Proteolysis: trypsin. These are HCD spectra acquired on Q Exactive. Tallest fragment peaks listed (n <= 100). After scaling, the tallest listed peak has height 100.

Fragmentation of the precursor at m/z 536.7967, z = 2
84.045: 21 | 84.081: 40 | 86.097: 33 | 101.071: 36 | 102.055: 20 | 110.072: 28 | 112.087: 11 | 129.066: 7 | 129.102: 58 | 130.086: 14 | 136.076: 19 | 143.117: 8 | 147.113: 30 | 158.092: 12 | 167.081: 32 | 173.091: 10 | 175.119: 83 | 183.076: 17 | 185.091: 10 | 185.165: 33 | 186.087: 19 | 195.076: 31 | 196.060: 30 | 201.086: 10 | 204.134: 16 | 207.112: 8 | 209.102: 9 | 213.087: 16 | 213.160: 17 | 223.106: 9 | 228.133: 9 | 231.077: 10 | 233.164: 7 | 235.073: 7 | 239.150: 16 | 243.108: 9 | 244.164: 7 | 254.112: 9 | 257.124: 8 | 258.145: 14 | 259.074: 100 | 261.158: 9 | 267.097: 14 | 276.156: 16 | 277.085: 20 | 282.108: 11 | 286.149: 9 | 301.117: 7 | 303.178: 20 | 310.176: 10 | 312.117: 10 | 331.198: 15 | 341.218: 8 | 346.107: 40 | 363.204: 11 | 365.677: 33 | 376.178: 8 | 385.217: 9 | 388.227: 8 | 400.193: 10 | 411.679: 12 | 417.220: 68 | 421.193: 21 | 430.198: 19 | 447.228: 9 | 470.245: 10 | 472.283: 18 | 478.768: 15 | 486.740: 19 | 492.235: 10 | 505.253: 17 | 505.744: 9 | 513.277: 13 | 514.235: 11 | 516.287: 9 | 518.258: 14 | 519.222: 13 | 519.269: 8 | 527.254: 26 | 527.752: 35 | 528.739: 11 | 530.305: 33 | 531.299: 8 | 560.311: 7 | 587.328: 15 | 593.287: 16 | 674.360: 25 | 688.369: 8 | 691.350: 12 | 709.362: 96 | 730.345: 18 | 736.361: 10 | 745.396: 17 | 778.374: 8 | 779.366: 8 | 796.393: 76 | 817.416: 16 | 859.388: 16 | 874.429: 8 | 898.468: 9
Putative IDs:
* VREQLGSQR - 90%
Monoisotopic mass: 1071.5785 Da
Intensity explained: 18%
Cleavages seen: 6 of 8
Stretches of unproven order: V1-R2, G6-S7
Fragment ions:
m/z 84.045: imm. E-H2O
m/z 86.097: imm. L/I
m/z 101.071: imm. Q
m/z 102.055: imm. E
m/z 112.087: imm. R-NH3
m/z 158.092: y(1)-NH3
m/z 175.119: y(1)
m/z 239.150: b(2)-NH3
m/z 286.149: y(2)-NH3
m/z 303.178: y(2)
m/z 385.217: b(3)
m/z 430.198: y(4)-NH3
m/z 447.228: y(4)
m/z 513.277: b(4)
m/z 560.311: y(5)
m/z 688.369: y(6)
m/z 817.416: y(7)
m/z 898.468: b(8)